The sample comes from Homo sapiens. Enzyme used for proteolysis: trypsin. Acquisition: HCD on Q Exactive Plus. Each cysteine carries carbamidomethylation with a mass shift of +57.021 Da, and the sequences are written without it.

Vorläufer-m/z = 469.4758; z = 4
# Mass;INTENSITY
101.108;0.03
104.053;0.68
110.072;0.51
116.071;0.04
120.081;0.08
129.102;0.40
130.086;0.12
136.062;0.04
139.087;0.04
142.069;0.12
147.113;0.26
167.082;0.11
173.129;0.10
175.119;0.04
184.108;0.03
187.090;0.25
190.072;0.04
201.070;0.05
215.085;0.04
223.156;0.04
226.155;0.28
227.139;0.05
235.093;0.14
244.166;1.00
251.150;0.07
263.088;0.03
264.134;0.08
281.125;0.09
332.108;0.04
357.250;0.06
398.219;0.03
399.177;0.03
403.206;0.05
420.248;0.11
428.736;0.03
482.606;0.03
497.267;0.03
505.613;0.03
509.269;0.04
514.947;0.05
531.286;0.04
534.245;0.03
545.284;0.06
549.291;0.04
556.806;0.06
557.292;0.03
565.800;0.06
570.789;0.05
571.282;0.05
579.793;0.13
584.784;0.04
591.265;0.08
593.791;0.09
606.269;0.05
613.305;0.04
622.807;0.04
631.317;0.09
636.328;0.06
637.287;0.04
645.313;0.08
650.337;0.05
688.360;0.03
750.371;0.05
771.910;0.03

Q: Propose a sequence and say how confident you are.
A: MMS(+79.97)PNKLHTNFHIPK
Confidence in the match: 0.98
Alternatives: nothing close

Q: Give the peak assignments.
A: 147.113 y(1) +K; 244.166 y(2) +P; 357.250 y(3) +I; 428.736 y(7)²⁺; 497.267 y(8)²⁺ +H; 482.606 y(12)³⁺; 263.088 b(2) +MM; 129.102 y(1)-H2O; 130.086 y(1)-NH3; 226.155 y(2)-H2O; 227.139 y(2)-NH3; 332.108 b(3)-H3PO4; 235.093 a(2); 223.156 internal LH-CO; 251.150 internal LH; 398.219 internal FHI; 399.177 internal NFH; 101.108 imm(K); 104.053 imm(M); 110.072 imm(H); 120.081 imm(F)

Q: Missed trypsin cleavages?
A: 1, located after K6.